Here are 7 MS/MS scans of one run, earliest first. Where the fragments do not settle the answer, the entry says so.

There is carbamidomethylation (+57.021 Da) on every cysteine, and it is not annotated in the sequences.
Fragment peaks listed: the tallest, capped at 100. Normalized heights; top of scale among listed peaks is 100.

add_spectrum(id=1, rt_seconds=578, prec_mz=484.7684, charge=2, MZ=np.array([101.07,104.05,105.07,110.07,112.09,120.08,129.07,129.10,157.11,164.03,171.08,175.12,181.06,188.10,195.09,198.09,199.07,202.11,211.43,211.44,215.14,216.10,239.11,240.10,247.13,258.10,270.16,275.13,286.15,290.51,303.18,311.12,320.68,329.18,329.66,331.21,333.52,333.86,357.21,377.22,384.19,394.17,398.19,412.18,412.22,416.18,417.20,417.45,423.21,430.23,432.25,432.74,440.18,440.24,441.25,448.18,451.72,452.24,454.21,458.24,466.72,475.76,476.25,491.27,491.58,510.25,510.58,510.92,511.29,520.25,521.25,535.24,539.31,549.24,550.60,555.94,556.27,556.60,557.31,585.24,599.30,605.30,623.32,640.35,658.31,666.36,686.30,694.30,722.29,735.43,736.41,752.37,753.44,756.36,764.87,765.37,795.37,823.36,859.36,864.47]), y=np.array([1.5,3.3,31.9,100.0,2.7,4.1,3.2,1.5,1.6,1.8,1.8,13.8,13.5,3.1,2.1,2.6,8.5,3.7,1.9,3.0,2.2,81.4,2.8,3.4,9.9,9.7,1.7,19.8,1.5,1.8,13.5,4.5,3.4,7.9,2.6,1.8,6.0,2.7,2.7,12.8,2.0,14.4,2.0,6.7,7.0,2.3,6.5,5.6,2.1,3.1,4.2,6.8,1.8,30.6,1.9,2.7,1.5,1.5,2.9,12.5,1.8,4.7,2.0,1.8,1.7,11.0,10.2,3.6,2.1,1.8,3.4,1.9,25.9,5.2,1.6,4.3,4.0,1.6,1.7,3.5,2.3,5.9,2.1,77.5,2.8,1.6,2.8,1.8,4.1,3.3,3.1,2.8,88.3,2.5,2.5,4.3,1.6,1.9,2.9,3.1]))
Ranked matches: {"SQLTVHQR": "confident, 99%"}
Formula: C40H69N15O13 | Precursor neutral mass: 967.522 Da | Residues whose order the peaks leave open: none
Fragment assignments:
175.12 → y1
303.18 → y2
440.24 → y3
539.31 → y4
270.16 → y4²⁺
640.35 → y5
320.68 → y5²⁺
753.44 → y6
377.22 → y6²⁺
441.25 → y7²⁺
216.10 → b2
329.18 → b3
430.23 → b4
666.36 → b6
157.11 → y1-H2O
286.15 → y2-NH3
423.21 → y3-NH3
623.32 → y5-NH3
735.43 → y6-H2O
736.41 → y6-NH3
864.47 → y7-NH3
432.25 → y7-H2O²⁺
432.74 → y7-NH3²⁺
198.09 → b2-H2O
199.07 → b2-NH3
412.22 → b4-H2O
511.29 → b5-H2O
188.10 → a2
475.76 → precursor-H2O²⁺
476.25 → precursor-NH3²⁺
215.14 → LT internal
101.07 → immonium Q
110.07 → immonium H
112.09 → immonium R-NH3

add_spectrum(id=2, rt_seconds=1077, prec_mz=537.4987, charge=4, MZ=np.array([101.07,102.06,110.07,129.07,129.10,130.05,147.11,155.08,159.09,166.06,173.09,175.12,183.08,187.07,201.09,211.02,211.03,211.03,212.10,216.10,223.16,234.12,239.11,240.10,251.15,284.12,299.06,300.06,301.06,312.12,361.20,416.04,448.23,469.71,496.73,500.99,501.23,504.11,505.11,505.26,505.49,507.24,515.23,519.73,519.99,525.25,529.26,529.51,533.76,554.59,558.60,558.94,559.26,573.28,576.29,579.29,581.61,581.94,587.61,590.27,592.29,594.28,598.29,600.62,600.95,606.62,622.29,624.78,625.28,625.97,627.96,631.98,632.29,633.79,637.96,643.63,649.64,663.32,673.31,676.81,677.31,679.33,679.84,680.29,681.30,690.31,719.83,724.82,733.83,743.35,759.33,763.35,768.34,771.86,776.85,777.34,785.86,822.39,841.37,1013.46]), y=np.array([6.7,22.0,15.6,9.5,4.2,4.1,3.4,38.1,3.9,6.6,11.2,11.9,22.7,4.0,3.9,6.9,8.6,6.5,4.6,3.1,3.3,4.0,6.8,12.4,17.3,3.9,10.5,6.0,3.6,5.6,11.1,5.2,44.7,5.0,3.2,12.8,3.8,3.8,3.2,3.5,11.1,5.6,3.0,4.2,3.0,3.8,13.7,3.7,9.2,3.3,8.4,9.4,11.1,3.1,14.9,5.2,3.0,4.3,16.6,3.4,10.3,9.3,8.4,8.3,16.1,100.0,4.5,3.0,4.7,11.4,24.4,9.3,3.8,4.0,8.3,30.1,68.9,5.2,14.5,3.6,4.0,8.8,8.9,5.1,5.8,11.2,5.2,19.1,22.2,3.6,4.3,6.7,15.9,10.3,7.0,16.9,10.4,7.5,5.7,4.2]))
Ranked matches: {"EAEGSCRPPRAEGSSQSWR": "confident, 99%"}
Formula: C86H135N31O32S | Precursor neutral mass: 2145.966 Da | Residues whose order the peaks leave open: P8-S14
Fragment assignments:
175.12 → y1
361.20 → y2
448.23 → y3
576.29 → y4
663.32 → y5
679.33 → y12²⁺
505.26 → y13³⁺
558.60 → y14³⁺
587.61 → y15³⁺
606.62 → y16³⁺
649.64 → y17³⁺
673.31 → y18³⁺
201.09 → b2
559.26 → y4-NH3
573.28 → y10-H2O²⁺
183.08 → b2-H2O
312.12 → b3-H2O
690.31 → b13-H2O²⁺
733.83 → b14-H2O²⁺
777.34 → b15-H2O²⁺
841.37 → b16-H2O²⁺
102.06 → a1
173.09 → a2
187.07 → EG internal
216.10 → SQ internal
598.29 → PRAEGS internal
101.07 → immonium Q
159.09 → immonium W
558.94 → y14³⁺ iso1
679.84 → y12²⁺ iso1

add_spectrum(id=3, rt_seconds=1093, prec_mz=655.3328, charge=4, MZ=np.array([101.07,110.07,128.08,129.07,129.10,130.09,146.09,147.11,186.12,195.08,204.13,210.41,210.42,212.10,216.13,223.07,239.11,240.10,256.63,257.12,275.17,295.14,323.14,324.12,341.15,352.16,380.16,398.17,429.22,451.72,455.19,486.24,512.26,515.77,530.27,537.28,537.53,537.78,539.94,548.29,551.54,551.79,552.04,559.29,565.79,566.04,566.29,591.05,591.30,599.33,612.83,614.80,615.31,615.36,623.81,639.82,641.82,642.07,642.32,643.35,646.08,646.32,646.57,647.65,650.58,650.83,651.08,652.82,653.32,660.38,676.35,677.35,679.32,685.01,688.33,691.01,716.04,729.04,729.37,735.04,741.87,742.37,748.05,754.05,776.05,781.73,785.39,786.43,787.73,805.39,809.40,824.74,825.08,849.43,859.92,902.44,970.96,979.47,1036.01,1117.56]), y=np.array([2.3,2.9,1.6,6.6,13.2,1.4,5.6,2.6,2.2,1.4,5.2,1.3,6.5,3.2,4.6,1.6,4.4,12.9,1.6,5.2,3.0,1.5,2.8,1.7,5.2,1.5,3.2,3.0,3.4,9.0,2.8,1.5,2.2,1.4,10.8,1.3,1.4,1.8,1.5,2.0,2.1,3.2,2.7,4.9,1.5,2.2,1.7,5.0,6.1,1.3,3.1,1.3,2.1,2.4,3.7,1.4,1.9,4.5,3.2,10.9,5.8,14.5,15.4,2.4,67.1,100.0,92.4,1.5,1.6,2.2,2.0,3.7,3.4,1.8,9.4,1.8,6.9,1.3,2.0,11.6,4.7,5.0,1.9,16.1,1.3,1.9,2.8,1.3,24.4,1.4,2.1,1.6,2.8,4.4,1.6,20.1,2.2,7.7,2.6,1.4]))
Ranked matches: {"[+43.0058]-SWRGRNTTIKEESKPEQCLAGK": "confident, 99%"}
Formula: C109H180N36O37S | Species: Homo sapiens | Precursor neutral mass: 2617.302 Da | Residues whose order the peaks leave open: S1-R3, G4-K10, C18-L19
Fragment assignments:
147.11 → y1
204.13 → y2
275.17 → y3
548.29 → y5
676.35 → y6
805.39 → y7
902.44 → y8
451.72 → y8²⁺
515.77 → y9²⁺
1117.56 → y10
559.29 → y10²⁺
623.81 → y11²⁺
688.33 → y12²⁺
716.04 → y19³⁺
537.28 → y19⁴⁺
530.27 → b13³⁺
1036.01 → b17²⁺
691.01 → b17³⁺
824.74 → b21³⁺
129.10 → y1-H2O
130.09 → y1-NH3
186.12 → y2-H2O
614.80 → y11-H2O²⁺
679.32 → y12-H2O²⁺
742.37 → b12-H2O²⁺
650.83 → precursor-H2O⁴⁺
651.08 → precursor-NH3⁴⁺
129.07 → AG internal
216.13 → SK internal
429.22 → GRNT internal
101.07 → immonium Q
537.53 → y19⁴⁺ iso1
537.78 → y19⁴⁺ iso2
825.08 → b21³⁺ iso1

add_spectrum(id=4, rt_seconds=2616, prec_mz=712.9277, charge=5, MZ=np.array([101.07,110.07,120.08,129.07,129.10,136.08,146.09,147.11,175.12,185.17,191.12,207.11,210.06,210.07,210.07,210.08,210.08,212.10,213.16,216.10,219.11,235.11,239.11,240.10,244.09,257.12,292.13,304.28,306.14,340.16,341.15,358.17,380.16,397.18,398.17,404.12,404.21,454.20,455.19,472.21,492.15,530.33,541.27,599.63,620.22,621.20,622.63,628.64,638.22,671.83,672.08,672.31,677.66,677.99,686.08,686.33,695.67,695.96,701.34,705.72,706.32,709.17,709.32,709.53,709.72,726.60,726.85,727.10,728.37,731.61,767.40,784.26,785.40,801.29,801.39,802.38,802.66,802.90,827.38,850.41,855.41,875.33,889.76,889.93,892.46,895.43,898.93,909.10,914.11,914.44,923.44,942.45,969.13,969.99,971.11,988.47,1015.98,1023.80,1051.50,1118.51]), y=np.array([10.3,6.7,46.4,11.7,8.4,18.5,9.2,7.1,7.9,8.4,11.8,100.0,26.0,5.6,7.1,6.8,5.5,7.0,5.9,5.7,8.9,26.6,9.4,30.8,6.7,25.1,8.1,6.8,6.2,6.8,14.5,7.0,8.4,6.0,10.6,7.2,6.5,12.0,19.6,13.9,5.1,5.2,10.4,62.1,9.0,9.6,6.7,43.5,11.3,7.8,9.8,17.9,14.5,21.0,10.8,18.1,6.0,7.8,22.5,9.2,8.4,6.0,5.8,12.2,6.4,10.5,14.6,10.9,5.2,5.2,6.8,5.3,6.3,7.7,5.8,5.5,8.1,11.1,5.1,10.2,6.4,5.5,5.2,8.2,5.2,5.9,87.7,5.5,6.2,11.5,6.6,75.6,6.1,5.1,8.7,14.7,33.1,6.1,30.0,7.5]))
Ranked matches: {"TGEKSFGCN[+0.9840]EYGKAFSPTSRPTEDQIMHAGEK": "likely, 80%", "TGEKSFGCNEYGKAFSPTSRPTEDQIMHAGEK selected as M+1": "unlikely, 5%"}
Species: Homo sapiens | Precursor neutral mass: 3559.602 Da
Fragment assignments, taking the likeliest candidate:
147.11 → y1
404.21 → y4
541.27 → y5
672.31 → y6
785.40 → y7
850.41 → y15²⁺
898.93 → y16²⁺
599.63 → y16³⁺
942.45 → y17²⁺
628.64 → y17³⁺
1015.98 → y18²⁺
677.66 → y18³⁺
1051.50 → y19²⁺
701.34 → y19³⁺
971.11 → y26³⁺
129.10 → y1-H2O
889.93 → y16-H2O²⁺
709.32 → precursor-H2O⁵⁺
709.53 → precursor-NH3⁵⁺
292.13 → SFG internal
306.14 → AFS internal
101.07 → immonium Q
110.07 → immonium H
120.08 → immonium F
136.08 → immonium Y
677.99 → y18³⁺ iso1
709.72 → precursor-NH3⁵⁺ iso1

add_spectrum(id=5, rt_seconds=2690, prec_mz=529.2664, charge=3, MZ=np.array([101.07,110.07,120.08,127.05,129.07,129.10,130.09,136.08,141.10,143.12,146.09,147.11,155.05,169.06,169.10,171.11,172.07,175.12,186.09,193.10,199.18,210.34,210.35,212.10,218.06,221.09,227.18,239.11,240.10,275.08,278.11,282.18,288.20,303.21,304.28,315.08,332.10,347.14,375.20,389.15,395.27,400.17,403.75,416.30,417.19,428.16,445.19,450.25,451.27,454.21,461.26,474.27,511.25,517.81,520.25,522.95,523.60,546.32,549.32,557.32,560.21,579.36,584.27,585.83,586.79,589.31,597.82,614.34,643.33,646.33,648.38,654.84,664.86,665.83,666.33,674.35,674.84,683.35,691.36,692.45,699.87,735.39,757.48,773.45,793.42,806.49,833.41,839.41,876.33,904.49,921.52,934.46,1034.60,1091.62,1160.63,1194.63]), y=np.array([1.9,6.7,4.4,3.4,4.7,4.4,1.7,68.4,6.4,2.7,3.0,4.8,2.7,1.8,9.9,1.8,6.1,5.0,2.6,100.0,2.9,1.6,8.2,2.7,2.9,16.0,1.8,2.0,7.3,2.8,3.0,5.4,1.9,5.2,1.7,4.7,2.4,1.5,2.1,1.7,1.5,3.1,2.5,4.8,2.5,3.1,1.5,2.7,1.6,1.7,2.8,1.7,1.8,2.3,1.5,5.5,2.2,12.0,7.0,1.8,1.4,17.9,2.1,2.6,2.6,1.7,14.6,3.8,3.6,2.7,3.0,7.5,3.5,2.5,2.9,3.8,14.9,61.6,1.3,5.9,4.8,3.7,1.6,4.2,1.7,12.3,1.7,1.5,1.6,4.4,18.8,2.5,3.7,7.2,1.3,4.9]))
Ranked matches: {"YGNCGLDNLYLRK": "confident, 99%"}
Formula: C69H108N20O21S | Species: Homo sapiens | Precursor neutral mass: 1584.777 Da | Residues whose order the peaks leave open: Y1-G2, N3-C4
Fragment assignments:
147.11 → y1
303.21 → y2
416.30 → y3
579.36 → y4
692.45 → y5
806.49 → y6
403.75 → y6²⁺
921.52 → y7
461.26 → y7²⁺
1034.60 → y8
517.81 → y8²⁺
1091.62 → y9
546.32 → y9²⁺
683.35 → y11²⁺
221.09 → b2
129.10 → y1-H2O
130.09 → y1-NH3
904.49 → y7-NH3
674.35 → y11-H2O²⁺
674.84 → y11-NH3²⁺
876.33 → b8-H2O
193.10 → a2
143.12 → GL-CO internal
171.11 → GL internal
172.07 → GN internal
218.06 → CG internal
275.08 → NC internal
332.10 → GNC internal
445.19 → NCGL internal
136.08 → immonium Y

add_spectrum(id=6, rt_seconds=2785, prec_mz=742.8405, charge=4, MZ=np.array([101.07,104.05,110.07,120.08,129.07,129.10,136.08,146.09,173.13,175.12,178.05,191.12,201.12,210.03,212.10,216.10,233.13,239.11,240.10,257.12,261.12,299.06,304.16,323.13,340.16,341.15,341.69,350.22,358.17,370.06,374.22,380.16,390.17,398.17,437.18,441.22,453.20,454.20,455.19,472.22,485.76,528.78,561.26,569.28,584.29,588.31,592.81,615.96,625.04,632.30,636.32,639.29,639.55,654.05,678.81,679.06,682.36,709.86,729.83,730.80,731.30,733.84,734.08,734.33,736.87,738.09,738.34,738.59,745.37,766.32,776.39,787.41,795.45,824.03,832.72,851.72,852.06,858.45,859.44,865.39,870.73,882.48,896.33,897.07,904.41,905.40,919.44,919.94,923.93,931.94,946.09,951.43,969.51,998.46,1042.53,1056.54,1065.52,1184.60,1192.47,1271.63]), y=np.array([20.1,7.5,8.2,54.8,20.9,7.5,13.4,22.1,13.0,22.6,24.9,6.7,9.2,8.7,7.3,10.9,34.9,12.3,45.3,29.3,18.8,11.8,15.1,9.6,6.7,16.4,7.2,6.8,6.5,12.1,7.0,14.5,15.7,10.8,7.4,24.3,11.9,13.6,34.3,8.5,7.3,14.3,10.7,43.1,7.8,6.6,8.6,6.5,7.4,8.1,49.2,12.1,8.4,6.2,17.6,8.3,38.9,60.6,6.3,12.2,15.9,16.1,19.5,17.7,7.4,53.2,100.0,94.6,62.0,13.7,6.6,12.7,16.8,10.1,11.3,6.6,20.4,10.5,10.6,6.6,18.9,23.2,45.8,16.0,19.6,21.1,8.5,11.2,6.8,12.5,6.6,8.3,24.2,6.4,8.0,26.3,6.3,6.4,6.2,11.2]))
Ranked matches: {"[+42.0106]-GEKPYECIDCGKAFSQSSSLIQHER": "probable, 90%"}
Formula: C125H194N36O44S2 | Species: Homo sapiens | Precursor neutral mass: 2967.333 Da | Residues whose order the peaks leave open: G1-K12
Fragment assignments:
175.12 → y1
304.16 → y2
441.22 → y3
569.28 → y4
682.36 → y5
341.69 → y5²⁺
795.45 → y6
882.48 → y7
969.51 → y8
1056.54 → y9
528.78 → y9²⁺
1184.60 → y10
592.81 → y10²⁺
1271.63 → y11
636.32 → y11²⁺
709.86 → y12²⁺
745.37 → y13²⁺
584.29 → y10-NH3²⁺
738.34 → precursor-H2O⁴⁺
738.59 → precursor-NH3⁴⁺
173.13 → SL-CO internal
201.12 → SL internal
216.10 → SQ internal
233.13 → PY-CO internal
261.12 → PY internal
390.17 → PYE internal
101.07 → immonium Q
110.07 → immonium H
120.08 → immonium F
136.08 → immonium Y

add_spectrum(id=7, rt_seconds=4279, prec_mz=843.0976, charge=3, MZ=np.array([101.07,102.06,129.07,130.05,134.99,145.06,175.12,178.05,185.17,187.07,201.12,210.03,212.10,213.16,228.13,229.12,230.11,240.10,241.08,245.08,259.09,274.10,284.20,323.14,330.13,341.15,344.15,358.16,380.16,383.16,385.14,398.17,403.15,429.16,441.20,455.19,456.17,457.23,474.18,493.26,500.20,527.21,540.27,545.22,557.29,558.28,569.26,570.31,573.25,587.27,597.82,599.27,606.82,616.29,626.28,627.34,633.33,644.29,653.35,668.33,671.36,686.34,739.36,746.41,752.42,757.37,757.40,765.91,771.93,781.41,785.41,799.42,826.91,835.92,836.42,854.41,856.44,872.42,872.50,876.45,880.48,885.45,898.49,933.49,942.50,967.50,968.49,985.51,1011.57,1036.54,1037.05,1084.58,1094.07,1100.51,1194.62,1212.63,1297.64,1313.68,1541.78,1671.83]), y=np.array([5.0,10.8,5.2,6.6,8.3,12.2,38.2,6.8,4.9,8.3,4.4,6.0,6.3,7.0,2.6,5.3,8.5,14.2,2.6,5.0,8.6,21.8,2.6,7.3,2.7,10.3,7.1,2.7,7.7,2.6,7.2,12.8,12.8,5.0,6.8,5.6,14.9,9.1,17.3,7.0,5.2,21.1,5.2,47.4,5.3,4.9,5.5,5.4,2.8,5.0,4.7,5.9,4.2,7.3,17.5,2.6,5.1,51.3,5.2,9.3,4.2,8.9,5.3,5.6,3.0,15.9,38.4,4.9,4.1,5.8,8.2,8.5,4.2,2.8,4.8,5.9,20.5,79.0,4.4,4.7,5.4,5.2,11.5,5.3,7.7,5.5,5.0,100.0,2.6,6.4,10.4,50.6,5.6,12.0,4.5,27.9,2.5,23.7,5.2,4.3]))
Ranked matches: {"SGEEAAVLVEDLTQVLDKRGWDP": "probable, 90%"}
Formula: C110H175N29O39 | Species: Homo sapiens | Precursor neutral mass: 2526.271 Da | Residues whose order the peaks leave open: S1-G2, E10-D11, L12-V15, L16-P23
Fragment assignments:
1671.83 → y14
836.42 → y14²⁺
942.50 → y16²⁺
145.06 → b2
274.10 → b3
403.15 → b4
474.18 → b5
545.22 → b6
644.29 → b7
757.37 → b8
856.44 → b9
1100.51 → b11
1541.78 → b15
968.49 → y8-H2O
933.49 → y16-H2O²⁺
385.14 → b4-H2O
456.17 → b5-H2O
527.21 → b6-H2O
626.28 → b7-H2O
739.36 → b8-H2O
616.29 → a7
284.20 → AVL internal
330.13 → EEA internal
344.15 → VED internal
358.16 → EDL internal
457.23 → LVED internal
101.07 → immonium Q
102.06 → immonium E

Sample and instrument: Taxonomy: Homo sapiens. Recorded for this sample: strain: U2OS; material: cells; method: Q Exactive HF; fraction: F3. Spectra were acquired by HCD fragmentation.